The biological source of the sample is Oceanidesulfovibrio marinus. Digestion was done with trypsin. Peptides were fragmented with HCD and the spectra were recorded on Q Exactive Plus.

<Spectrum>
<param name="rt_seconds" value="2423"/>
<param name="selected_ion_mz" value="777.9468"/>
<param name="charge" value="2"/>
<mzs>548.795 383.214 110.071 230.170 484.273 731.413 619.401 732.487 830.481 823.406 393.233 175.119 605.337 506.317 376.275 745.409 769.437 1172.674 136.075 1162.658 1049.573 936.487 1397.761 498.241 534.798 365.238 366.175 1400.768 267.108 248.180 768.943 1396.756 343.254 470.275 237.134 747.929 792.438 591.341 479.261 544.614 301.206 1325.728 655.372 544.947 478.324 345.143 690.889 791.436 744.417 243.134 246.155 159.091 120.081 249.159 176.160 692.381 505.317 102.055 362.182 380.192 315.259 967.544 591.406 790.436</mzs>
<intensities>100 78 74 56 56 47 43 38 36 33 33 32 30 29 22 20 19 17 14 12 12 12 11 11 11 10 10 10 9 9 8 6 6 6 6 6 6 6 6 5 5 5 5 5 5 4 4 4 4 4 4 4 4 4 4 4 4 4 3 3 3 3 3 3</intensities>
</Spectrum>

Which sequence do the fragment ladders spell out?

The precursor sits at m/z 777.9468 with charge 2+, so the neutral mass is 1553.879 Da.

y-ion series, C-terminus onward, starting at 19.018 (water plus a proton):
y1 175.119: +156.101 = R
y2 246.155: +71.036 = A
y3 383.214: +137.059 = H
y4 498.241: +115.027 = D
y? 823.406: +325.165 = an unresolved gap
y? 936.487: +113.081 = L/I
y? 1049.573: +113.086 = L/I
y? 1162.658: +113.085 = L/I
Mass difference, last y ion to MH+: 392.23 = Y with the terminal +229.16

b series read N-terminus first; origin at a proton (1.007):
b1 393.233: +392.226 = Y with the terminal +229.16
b2 506.317: +113.084 = L/I
b3 619.401: +113.084 = L/I
b4 732.487: +113.086 = L/I
b? 1172.674: +440.187 = an unresolved gap
Beyond the last b ion, up to the whole peptide (MH+, less water): 364.20 = an unresolved gap

The steps fix (+229.16)-YLLL[325.165]DHAR, where a mass stands for residues that they leave open. L is written for L/I.

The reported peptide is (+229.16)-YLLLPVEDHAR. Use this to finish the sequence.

325.165 = PVE (calculated 325.164)
Total: 1553.877 Da calculated, 1553.879 Da from the precursor.

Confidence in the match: 0.99
Peaks accounted for:
  102.055 immonium E
  110.071 immonium H
  136.075 immonium Y
  175.119 y1
  230.170 cleaved tag
  246.155 y2
  365.238 a1
  383.214 y3
  393.233 b1
  478.324 a2
  498.241 y4
  506.317 b2
  591.406 a3
  619.401 b3
  655.372 b9++
  690.889 b10++
  732.487 b4
  768.943 prec-H2O++
  769.437 prec-NH3++
  823.406 y7
  936.487 y8
  1049.573 y9
  1162.658 y10
  1172.674 b8